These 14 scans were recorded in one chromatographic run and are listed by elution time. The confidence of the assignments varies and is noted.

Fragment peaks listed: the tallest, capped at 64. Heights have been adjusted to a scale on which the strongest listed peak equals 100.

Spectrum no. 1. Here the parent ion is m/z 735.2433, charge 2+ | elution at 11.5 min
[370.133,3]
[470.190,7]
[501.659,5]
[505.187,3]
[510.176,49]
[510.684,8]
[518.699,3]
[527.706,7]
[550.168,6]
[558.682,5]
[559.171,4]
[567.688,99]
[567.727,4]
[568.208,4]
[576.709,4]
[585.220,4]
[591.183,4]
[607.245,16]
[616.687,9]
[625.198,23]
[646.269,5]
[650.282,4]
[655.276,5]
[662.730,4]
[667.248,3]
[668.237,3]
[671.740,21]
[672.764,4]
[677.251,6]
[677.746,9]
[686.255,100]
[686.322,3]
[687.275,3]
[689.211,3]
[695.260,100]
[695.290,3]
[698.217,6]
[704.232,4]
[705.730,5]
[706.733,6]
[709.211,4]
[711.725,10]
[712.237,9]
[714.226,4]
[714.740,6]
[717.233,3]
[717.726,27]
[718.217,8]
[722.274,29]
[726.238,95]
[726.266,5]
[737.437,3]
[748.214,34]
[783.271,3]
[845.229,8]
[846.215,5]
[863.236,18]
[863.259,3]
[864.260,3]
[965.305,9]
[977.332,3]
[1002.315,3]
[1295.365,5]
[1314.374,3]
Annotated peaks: 686.26: precursor-98(2+), 567.69: y7(2+), 726.24: precursor-18(2+), 510.18: y6(2+), 748.21: y4, 722.27: b6, 625.20: y8(2+), 863.24: y5, 607.25: b5, 616.69: y8-17(2+), 965.31: b7, 845.23: y5-18, 698.22: y9-17(2+), 706.73: y9(2+), 558.68: y7-18(2+), 846.22: y5-17, 1295.37: b9, 501.66: y6-17(2+), 559.17: y7-17(2+), 1002.32: y6-17, 505.19: y3
Suggested sequence: GYDDRDY[Phospho]Y[Phospho]SR
Conf.: firm
Residues whose order the peaks leave open: Y8-S9

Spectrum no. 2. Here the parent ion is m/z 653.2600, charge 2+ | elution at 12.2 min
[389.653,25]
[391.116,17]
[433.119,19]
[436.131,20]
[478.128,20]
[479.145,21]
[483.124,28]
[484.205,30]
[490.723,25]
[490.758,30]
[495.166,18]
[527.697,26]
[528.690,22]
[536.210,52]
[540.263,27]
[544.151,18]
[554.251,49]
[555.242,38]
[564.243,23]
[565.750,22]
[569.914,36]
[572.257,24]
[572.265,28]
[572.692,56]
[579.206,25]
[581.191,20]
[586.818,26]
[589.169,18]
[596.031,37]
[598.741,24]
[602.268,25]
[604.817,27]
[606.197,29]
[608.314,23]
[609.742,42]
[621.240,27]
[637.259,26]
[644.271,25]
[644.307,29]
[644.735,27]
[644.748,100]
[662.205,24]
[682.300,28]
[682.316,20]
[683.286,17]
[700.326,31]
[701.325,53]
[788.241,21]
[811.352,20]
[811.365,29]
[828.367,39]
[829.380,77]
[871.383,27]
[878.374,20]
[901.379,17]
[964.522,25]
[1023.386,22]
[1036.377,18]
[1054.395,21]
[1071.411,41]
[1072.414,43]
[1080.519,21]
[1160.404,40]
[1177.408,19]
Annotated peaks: 644.75: precursor-17(2+), 536.21: y7(2+), 554.25: y4-18, 1072.41: y7 isotope, 609.74: y8(2+), 1071.41: y7, 828.37: y6, 555.24: y4-17, 700.33: y5, 606.20: b4, 527.70: y7-17(2+), 572.26: y4, 1054.40: y7-17, 811.35: y6-17, 589.17: b4-17, 683.29: y5-17
Suggested sequence: SFY[Phospho]QQQC[Carbamidomethyl]HK
Conf.: firm
Residues whose order the peaks leave open: Q6-K9

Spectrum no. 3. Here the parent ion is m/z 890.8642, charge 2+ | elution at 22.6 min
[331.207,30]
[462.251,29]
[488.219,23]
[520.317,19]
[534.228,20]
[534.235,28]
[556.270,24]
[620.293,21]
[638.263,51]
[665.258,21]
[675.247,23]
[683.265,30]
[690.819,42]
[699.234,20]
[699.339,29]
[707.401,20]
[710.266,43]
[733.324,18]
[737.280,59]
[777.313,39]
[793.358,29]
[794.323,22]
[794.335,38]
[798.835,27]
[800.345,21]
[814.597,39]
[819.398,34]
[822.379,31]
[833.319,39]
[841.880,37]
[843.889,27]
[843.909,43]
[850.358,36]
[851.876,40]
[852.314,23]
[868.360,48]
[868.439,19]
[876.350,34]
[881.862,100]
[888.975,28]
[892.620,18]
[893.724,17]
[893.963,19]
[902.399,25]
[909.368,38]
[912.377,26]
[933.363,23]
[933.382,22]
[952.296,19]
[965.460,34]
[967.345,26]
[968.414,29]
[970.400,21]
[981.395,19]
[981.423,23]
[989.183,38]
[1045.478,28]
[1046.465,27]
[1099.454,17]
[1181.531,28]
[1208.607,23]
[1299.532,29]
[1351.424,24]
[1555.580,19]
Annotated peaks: 881.86: precursor-18(2+), 737.28: b5, 777.31: y11(2+), 841.88: precursor-98(2+), 850.36: b6, 1181.53: y9, 800.35: y6, 981.40: b7
Suggested sequence: VQEY[Phospho]HIMSSC[Carbamidomethyl]YQR
Conf.: good
Residues whose order the peaks leave open: V1-Q2, E3-Y4, S8-R13

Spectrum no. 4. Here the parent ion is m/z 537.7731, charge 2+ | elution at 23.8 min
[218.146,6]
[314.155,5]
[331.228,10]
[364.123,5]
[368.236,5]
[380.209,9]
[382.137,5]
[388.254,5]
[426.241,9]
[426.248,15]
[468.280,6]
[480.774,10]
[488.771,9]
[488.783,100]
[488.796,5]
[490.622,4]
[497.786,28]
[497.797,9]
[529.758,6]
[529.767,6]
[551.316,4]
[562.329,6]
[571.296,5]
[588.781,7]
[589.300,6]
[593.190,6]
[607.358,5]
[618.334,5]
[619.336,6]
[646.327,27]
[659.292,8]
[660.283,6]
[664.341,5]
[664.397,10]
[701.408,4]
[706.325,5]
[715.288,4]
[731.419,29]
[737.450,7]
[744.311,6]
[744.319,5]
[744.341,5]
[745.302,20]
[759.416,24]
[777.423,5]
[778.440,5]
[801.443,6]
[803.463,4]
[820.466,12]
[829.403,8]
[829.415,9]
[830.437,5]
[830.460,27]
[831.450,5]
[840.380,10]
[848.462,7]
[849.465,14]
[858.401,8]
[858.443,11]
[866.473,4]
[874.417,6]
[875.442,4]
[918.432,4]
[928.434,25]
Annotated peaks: 488.78: precursor-98(2+), 646.33: b6-98, 830.46: b8-98, 928.43: b8, 759.42: b7-98, 426.25: b4-98, 820.47: y8-98, 840.38: b7-17, 664.40: y6, 331.23: y3, 380.21: b7-98(2+), 589.30: b5-98, 218.15: y2, 744.31: b6, 388.25: y4, 918.43: y8, 551.32: y5
Suggested sequence: RSS[Phospho]LYGIAK
Conf.: tentative
Alternative assignments: RS[Phospho]SLYGIAK, tentative
Too few site-determining ions to place the modification firmly.

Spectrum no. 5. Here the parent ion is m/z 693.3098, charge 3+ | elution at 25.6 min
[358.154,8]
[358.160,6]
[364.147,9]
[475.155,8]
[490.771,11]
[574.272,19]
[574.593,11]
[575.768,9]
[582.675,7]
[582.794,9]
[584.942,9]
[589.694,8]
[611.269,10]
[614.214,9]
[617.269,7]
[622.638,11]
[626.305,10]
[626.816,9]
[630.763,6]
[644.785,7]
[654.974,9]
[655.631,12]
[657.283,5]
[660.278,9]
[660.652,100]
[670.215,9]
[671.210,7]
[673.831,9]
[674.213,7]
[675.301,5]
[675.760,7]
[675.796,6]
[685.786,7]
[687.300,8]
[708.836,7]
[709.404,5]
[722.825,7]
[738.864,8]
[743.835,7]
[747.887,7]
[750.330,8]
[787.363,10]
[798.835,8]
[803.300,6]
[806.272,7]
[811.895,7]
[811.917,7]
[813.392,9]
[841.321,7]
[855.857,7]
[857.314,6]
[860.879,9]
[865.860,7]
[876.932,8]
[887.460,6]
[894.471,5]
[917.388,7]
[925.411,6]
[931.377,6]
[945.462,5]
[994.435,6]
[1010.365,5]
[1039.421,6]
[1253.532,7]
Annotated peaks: 660.65: precursor-98(3+), 574.27: y9(2+), 490.77: y8(2+), 626.31: y11-98(2+), 582.79: y10-98(2+), 860.88: y14(2+), 364.15: internal-EFS, 798.84: b13(2+), 687.30: precursor-18(3+), 617.27: y15(3+), 811.90: y14-98(2+), 743.84: y12(2+), 675.80: y11(2+) isotope, 931.38: b8, 358.16: b3, 925.41: y15(2+), 675.30: y11(2+), 709.40: y6
Suggested sequence: DLEFSHSDS[Phospho]RDQVIGHR
Conf.: firm
Residues whose order the peaks leave open: D1-L2, F4-S5, S7-D8, R10-D11, Q12-V13, I14-R17

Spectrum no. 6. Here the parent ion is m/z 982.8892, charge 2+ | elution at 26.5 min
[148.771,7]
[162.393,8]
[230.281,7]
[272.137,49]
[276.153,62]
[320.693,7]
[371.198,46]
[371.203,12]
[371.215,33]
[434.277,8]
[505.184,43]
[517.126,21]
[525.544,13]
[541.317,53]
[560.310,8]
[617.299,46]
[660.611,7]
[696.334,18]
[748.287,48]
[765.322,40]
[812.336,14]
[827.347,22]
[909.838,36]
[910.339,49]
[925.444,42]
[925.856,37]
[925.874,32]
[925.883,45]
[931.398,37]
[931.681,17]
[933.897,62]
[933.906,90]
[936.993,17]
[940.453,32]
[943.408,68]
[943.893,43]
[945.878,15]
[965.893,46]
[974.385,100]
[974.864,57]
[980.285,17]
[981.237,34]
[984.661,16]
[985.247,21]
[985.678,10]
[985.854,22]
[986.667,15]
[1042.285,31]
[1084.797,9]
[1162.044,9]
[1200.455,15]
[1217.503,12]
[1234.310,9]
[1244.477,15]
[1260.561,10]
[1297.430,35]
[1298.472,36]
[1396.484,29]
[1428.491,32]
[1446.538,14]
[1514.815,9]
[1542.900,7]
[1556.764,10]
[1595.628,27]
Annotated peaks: 974.39: precursor-17(2+), 276.15: y2, 933.90: precursor-98(2+), 910.34: b13(2+) isotope, 272.14: b2, 765.32: y6-17, 909.84: b13(2+), 1428.49: b10, 1396.48: y9, 812.34: b6, 371.20: b3
Suggested sequence: DRVPTY[Phospho]QY[Phospho]NMNFEK
Conf.: firm
Residues whose order the peaks leave open: D1-R2, P4-T5, Q7-M10, N11-F12

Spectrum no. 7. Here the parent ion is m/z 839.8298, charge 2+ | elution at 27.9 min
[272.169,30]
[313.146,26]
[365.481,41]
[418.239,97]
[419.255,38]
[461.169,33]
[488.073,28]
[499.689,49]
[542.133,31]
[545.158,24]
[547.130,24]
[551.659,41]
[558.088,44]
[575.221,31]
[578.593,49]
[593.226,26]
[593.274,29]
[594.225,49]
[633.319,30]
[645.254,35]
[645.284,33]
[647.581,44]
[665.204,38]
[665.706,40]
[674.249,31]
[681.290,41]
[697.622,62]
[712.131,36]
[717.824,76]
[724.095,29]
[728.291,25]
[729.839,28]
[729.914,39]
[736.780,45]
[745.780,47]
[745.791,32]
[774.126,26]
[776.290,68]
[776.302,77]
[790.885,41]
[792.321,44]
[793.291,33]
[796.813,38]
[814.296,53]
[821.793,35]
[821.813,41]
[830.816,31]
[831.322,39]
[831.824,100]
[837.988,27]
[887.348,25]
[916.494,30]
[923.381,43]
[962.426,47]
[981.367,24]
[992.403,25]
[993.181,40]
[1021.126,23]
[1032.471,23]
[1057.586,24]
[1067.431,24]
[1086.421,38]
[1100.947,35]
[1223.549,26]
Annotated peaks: 418.24: y4, 776.30: y6, 736.78: y11-18(2+), 923.38: y7, 831.32: precursor-17(2+), 1086.42: y8, 745.79: y11(2+), 575.22: b5-18, 830.82: precursor-18(2+), 593.23: b5
Suggested sequence: STQEM[Oxidation]YFY[Phospho]DGVSR
Conf.: good
Residues whose order the peaks leave open: S1-T2, Q3-M5, Y8-D9, G10-R13

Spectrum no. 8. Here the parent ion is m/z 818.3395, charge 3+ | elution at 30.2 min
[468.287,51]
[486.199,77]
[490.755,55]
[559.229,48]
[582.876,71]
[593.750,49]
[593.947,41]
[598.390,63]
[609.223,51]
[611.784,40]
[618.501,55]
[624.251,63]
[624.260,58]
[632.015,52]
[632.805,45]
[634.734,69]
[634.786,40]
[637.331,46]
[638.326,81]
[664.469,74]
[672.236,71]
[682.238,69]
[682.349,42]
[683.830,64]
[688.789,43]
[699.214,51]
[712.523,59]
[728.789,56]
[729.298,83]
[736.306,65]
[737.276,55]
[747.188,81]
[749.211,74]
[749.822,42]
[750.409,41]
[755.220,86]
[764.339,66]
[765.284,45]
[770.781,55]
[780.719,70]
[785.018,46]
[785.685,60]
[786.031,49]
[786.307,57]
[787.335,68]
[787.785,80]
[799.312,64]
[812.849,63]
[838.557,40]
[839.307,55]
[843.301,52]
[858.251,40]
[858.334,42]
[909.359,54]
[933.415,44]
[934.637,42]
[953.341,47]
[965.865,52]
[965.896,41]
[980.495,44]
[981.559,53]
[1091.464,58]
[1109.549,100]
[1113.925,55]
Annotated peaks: 1109.55: y9, 787.79: b13(2+), 683.83: y11(2+), 785.69: precursor-98(3+), 737.28: b12(2+), 490.76: y8(2+), 843.30: b14-18(2+), 965.87: b16(2+), 559.23: b10-98(2+), 637.33: y5, 980.50: y8, 750.41: y6
Suggested sequence: KVS[Phospho]PESS[Phospho]PDQEETEINFTQK
Conf.: tentative
Alternative assignments: KVSPES[Phospho]S[Phospho]PDQEETEINFTQK, speculative; KVS[Phospho]PES[Phospho]SPDQEETEINFTQK, speculative
Too few site-determining ions to place the modification firmly.

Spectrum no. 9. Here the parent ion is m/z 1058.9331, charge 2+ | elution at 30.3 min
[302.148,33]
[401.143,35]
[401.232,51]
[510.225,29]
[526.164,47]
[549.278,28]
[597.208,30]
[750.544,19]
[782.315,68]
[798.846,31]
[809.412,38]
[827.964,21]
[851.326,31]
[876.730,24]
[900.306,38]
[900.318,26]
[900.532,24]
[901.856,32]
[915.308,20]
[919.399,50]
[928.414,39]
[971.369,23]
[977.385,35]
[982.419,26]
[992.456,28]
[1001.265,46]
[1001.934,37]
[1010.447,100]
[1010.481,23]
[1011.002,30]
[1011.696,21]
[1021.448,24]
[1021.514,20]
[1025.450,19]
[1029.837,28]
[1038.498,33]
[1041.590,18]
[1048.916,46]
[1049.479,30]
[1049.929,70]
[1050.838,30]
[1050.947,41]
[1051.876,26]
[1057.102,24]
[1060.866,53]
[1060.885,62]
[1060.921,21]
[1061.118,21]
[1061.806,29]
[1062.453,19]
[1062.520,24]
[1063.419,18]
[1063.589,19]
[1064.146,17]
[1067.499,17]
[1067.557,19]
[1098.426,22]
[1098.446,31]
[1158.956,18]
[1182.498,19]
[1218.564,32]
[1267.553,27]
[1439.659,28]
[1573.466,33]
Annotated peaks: 1049.93: precursor-18(2+), 526.16: b4, 900.31: b8, 977.39: b17-17(2+), 798.85: b15-98(2+), 851.33: y6, 597.21: b5, 1021.45: y8
Suggested sequence: RS[Phospho]DSASSEPVGIY[Phospho]QGFEK
Conf.: tentative
Alternative assignments: RSDS[Phospho]ASSEPVGIY[Phospho]QGFEK, speculative; RSDSASS[Phospho]EPVGIY[Phospho]QGFEK, speculative
Too few site-determining ions to place the modification firmly.

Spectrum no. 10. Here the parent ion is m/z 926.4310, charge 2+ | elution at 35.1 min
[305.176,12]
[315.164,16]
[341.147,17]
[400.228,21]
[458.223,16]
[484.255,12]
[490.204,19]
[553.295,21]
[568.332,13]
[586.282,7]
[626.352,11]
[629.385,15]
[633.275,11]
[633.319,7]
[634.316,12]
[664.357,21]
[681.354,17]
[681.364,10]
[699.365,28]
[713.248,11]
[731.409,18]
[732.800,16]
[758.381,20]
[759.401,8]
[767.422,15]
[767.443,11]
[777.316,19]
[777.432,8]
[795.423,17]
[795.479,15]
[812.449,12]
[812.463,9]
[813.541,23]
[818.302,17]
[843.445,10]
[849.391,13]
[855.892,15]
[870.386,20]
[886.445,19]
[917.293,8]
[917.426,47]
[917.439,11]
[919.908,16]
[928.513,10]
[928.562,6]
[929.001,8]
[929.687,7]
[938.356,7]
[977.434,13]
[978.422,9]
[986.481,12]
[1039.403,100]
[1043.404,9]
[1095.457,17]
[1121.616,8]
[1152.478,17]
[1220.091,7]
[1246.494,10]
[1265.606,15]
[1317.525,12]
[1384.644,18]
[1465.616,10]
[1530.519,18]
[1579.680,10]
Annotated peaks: 917.43: precursor-18(2+), 490.20: b5, 732.80: b12(2+), 849.39: y6, 1317.53: b11, 1246.49: b10, 978.42: y7, 759.40: b7
Suggested sequence: SVTDSIRDEY[Phospho]AFLQK
Conf.: good
Residues whose order the peaks leave open: S1-S5, I6-R7, L13-K15

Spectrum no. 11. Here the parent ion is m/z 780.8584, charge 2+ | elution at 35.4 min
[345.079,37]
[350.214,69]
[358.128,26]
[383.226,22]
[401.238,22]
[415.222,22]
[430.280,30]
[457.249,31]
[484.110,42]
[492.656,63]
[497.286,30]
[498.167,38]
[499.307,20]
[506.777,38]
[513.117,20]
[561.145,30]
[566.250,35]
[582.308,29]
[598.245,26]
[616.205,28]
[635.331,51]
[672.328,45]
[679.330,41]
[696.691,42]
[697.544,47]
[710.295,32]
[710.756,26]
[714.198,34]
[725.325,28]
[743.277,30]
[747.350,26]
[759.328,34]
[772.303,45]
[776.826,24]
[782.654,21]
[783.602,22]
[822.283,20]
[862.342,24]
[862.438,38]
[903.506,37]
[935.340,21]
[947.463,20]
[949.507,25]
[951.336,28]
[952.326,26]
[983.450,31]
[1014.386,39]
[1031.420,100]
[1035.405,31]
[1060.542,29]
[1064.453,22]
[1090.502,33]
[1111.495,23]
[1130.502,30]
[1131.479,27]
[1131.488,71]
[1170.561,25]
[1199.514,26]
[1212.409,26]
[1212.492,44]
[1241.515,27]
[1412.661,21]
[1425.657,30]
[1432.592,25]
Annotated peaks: 350.21: b3, 497.29: b4, 951.34: y7, 1111.50: b8, 822.28: y6
Suggested sequence: HIVFLEY[Phospho]ESSEK
Conf.: good
Residues whose order the peaks leave open: H1-V3, Y7-E8, S9-K12

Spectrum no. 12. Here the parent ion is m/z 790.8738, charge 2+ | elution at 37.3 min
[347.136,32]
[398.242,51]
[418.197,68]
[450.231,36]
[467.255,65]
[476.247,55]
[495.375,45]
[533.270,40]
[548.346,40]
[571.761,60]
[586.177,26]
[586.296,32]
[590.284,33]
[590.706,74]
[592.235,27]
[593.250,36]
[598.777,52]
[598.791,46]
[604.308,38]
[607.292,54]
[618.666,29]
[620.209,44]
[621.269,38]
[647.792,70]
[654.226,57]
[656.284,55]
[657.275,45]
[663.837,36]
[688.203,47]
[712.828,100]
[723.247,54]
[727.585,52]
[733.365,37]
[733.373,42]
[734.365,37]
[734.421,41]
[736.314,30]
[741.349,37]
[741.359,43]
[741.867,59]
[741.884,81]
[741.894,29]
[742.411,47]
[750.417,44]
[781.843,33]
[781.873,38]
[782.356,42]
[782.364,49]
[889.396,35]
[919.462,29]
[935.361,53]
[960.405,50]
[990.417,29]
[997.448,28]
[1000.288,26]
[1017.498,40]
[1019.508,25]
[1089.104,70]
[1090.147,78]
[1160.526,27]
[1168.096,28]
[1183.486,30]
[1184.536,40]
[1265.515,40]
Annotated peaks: 712.83: y12(2+), 741.88: precursor-98(2+), 467.26: b5-98, 656.28: y11(2+), 607.29: y11-98(2+), 398.24: b4, 960.41: b9-17, 750.42: b8-98, 782.36: precursor-17(2+), 533.27: y4, 781.87: precursor-18(2+), 604.31: y5, 733.37: y6, 741.35: y13(2+), 663.84: y12-98(2+), 586.30: y5-18, 1183.49: y10, 919.46: y8
Suggested sequence: VGLQS[Phospho]PSVEAWEAK
Conf.: firm
Residues whose order the peaks leave open: S5-P6, S7-V8, W11-K14

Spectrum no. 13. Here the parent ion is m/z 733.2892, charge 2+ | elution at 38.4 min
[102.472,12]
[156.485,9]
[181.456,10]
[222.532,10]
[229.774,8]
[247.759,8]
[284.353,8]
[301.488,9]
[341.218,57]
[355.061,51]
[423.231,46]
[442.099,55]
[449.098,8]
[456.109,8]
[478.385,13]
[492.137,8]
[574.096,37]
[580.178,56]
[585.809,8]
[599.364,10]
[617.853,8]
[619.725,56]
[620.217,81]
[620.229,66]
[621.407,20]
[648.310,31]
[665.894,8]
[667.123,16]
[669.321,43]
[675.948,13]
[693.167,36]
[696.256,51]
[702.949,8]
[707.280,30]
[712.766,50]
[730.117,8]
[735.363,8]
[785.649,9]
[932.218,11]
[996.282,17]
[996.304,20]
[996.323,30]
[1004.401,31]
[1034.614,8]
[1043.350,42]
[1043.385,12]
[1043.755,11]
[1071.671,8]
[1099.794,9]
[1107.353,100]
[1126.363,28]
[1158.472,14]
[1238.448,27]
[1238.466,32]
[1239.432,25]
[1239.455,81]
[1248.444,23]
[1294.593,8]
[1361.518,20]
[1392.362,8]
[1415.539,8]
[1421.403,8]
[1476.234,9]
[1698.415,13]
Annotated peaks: 1107.35: y7-18, 620.23: y8(2+) isotope, 341.22: b3, 619.73: y8(2+), 696.26: b5-17, 423.23: y3, 1043.35: b7, 574.10: internal-Y[Phospho]SY[Phospho], 996.32: y6, 1238.45: y8
Suggested sequence: NLLEY[Phospho]SY[Phospho]FEK
Conf.: good
Residues whose order the peaks leave open: N1-L2, Y5-Y7, F8-K10

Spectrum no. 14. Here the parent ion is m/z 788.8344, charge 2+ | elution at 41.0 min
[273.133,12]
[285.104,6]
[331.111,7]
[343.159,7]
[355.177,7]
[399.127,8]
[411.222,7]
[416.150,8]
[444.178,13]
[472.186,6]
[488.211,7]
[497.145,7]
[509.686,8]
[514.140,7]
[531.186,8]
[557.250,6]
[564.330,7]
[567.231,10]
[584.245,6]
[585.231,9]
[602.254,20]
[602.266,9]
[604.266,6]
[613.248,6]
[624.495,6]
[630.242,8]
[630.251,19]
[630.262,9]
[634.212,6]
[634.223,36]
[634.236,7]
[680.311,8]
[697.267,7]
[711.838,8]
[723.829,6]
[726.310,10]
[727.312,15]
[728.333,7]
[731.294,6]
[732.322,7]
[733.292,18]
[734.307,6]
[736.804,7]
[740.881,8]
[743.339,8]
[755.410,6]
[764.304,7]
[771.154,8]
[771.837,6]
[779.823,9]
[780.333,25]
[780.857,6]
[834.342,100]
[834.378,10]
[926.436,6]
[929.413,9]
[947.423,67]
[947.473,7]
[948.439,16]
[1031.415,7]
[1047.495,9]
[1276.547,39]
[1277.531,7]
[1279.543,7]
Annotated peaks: 834.34: y6, 947.42: y7, 1276.55: y10, 634.22: y4, 602.25: a5, 630.25: b5, 733.29: y5, 273.13: a2, 726.31: b6-17, 630.26: y10-17(2+), 929.41: y7-18, 531.19: b4, 743.34: b6, 399.13: b3-17
Suggested sequence: NWDDVLTVDY[Phospho]TR
Conf.: firm
Residues whose order the peaks leave open: N1-W2, D9-R12

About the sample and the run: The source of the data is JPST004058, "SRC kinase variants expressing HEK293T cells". The sample derives from Homo sapiens. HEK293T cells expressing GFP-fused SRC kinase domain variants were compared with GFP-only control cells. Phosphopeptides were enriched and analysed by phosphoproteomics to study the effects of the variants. Sample details: strain: HEK293T; material: cell lysate; extract: TiO2 phosphopeptide enrichment. The peptides result from digestion with trypsin.